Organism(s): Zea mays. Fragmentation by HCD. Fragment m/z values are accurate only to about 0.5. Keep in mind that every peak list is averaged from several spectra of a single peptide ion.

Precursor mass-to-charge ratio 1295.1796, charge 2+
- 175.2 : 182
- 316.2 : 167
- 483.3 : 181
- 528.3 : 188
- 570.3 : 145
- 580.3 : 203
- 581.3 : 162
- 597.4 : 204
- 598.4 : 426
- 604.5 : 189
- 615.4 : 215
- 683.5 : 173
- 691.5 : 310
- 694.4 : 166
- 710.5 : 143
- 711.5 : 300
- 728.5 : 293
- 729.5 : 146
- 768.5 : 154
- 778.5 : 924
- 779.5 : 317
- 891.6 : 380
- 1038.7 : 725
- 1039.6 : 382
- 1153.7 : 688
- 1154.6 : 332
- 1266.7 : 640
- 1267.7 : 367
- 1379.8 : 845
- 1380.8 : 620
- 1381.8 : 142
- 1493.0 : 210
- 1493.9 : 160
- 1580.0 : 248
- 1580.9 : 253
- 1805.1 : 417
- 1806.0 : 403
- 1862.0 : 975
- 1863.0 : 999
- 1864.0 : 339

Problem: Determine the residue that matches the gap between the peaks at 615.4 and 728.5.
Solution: Gap of 113.1 observed, consistent with residue mass 113.1 for leucine or isoleucine (L/I).

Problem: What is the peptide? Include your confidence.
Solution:
- SLDANNIGPQSILLDFISSSQTLR	0.99

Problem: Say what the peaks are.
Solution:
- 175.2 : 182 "y1"
- 316.2 : 167 "b3"
- 483.3 : 181 "b5-H2O"
- 528.3 : 188 "unknown"
- 570.3 : 145 "unknown"
- 580.3 : 203 "unknown"
- 581.3 : 162 "unknown"
- 597.4 : 204 "b6-H2O"
- 598.4 : 426 "b6-NH3"
- 604.5 : 189 "y5"
- 615.4 : 215 "b6"
- 683.5 : 173 "unknown"
- 691.5 : 310 "y6"
- 694.4 : 166 "unknown"
- 710.5 : 143 "b7-H2O"
- 711.5 : 300 "b7-NH3"
- 728.5 : 293 "b7"
- 729.5 : 146 "b7 isotope"
- 768.5 : 154 "b8-NH3"
- 778.5 : 924 "y7"
- 779.5 : 317 "y7 isotope"
- 891.6 : 380 "y8"
- 1038.7 : 725 "y9"
- 1039.6 : 382 "y9 isotope"
- 1153.7 : 688 "y10"
- 1154.6 : 332 "y10 isotope"
- 1266.7 : 640 "y11"
- 1267.7 : 367 "y11 isotope"
- 1379.8 : 845 "y12"
- 1380.8 : 620 "y12 isotope"
- 1381.8 : 142 "unknown"
- 1493.0 : 210 "y13"
- 1493.9 : 160 "y13 isotope"
- 1580.0 : 248 "y14"
- 1580.9 : 253 "y14 isotope"
- 1805.1 : 417 "y16"
- 1806.0 : 403 "y16 isotope"
- 1862.0 : 975 "y17"
- 1863.0 : 999 "y17 isotope"
- 1864.0 : 339 "unknown"

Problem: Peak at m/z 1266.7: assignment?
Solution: m/z 1266.7: y11, the last 11 residues (LDFISSSQTLR), charge 1+.